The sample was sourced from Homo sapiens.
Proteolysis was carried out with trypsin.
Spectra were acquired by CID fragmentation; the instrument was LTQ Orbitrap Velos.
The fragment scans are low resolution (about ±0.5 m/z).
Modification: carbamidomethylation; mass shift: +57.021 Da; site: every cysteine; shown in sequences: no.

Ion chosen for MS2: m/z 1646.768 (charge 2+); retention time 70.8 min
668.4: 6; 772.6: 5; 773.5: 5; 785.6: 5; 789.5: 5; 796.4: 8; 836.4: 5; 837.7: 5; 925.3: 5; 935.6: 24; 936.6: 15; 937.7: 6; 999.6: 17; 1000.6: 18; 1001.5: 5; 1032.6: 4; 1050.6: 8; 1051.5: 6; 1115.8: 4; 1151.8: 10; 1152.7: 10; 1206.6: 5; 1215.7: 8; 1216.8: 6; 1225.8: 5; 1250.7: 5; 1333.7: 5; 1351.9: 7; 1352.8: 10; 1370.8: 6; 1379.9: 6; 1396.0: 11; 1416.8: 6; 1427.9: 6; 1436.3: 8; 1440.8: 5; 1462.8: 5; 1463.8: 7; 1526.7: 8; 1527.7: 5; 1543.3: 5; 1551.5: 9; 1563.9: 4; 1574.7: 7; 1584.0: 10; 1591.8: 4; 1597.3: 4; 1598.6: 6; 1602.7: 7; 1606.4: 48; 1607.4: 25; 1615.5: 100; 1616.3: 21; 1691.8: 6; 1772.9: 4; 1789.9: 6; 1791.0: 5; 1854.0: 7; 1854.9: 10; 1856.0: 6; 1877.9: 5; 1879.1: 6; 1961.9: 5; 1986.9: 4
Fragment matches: 836.4 = y_7, 999.6 = y_8 +Y, 1215.7 = y_10 +TD, 1854.0 = y_15, 796.4 = b_7, 1602.7 = b_14, 1877.9 = b_16 +FQ, 1526.7 = y_13-NH3, 1206.6 = b_11-H2O, 1961.9 = b_17-NH3, 1216.8 = y_10 M+1, 1527.7 = y_13-NH3 M+1, 1879.1 = b_16 M+1
Proposed sequence: (-17.03)-QAKEPCVESLVSQYFQTVTDYGKDLM(+15.99)EK
P(correct): 0.90
Calculated mass: 3291.5315 Da | Bond coverage: 7 of 27 | Measured neutral mass: 3291.521 Da